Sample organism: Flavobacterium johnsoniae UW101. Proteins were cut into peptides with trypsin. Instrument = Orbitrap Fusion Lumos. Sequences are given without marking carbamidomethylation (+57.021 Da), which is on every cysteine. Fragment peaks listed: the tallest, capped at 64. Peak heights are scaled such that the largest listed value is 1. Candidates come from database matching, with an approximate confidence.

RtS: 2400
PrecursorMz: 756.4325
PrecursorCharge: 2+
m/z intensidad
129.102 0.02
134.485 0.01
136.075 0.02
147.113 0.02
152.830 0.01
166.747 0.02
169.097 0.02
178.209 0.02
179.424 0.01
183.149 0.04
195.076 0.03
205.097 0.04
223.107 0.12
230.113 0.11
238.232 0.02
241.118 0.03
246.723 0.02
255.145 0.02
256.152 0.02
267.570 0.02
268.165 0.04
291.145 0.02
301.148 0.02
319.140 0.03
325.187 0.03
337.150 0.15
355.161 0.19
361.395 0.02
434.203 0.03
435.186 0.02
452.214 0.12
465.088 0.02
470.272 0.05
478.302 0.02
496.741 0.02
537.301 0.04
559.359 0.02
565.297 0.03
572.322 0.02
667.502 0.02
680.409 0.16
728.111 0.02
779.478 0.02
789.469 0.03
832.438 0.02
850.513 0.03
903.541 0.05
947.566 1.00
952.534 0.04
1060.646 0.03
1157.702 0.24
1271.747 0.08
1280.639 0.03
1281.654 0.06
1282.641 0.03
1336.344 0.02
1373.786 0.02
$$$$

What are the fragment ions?
470.272 [y4] | 680.409 [y6] | 779.478 [y7] | 850.513 [y8] | 947.566 [y9] | 1060.646 [y10] | 1157.702 [y11] | 1271.747 [y12] | 241.118 [b2] | 355.161 [b3] | 452.214 [b4] | 565.297 [b5] | 255.145 [y2-NH3] | 223.107 [b2-H2O] | 337.150 [b3-H2O] | 434.203 [b4-H2O] | 435.186 [b4-NH3] | 537.301 [a5] | 169.097 [int. PA] | 268.165 [int. PAV] | 325.187 [int. NPI] | 478.302 [int. PIPAV]

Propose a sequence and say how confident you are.
1. (ac)-PTNPIPAVPIPTPR, probability 99%